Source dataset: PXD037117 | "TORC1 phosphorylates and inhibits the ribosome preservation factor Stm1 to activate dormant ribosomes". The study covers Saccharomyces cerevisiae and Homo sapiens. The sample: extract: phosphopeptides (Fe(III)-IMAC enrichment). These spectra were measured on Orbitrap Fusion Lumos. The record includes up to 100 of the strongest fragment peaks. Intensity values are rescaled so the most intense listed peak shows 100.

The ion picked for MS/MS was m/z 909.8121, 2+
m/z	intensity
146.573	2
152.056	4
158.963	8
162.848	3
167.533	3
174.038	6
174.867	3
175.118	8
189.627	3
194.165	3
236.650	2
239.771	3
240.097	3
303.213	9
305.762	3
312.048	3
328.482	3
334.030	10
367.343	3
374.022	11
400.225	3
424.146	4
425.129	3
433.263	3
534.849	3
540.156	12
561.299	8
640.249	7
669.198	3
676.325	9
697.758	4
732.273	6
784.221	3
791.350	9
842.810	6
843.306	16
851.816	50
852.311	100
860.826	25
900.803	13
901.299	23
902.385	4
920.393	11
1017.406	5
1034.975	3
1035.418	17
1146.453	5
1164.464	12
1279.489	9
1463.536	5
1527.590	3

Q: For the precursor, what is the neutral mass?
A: With 1.00728 as the proton mass, (m/z − 1.00728) × 2 = 1817.610 Da.

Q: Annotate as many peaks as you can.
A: 175.118 (y1); 240.097 (b2-H2O); 303.213 (y2); 561.299 (y4); 640.249 (y10^2); 676.325 (y5); 697.758 (y11^2); 732.273 (y12-H3PO4^2); 791.350 (y6); 860.826 (p-H3PO4^2); 900.803 (p-H2O^2); 901.299 (p-NH3^2); 902.385 (y7-H2O); 920.393 (y7); 1017.406 (y8-H2O); 1035.418 (y8); 1146.453 (y9-H2O); 1164.464 (y9); 1279.489 (y10); 1463.536 (y12-H3PO4)

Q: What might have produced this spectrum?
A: QES(ph)DDEDEDDEEKR
Confidence in the match: almost certain, 99%

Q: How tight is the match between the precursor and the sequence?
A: The deviation from the calculated m/z of 909.8129 is -0.9 ppm.

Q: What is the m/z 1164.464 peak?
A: m/z 1164.464 = y9; the last 9 residues (EDEDDEEKR), charge 1+.

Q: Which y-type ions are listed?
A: y1, y2, y4, y5, y6, y7, y8, y9, y10 and y11.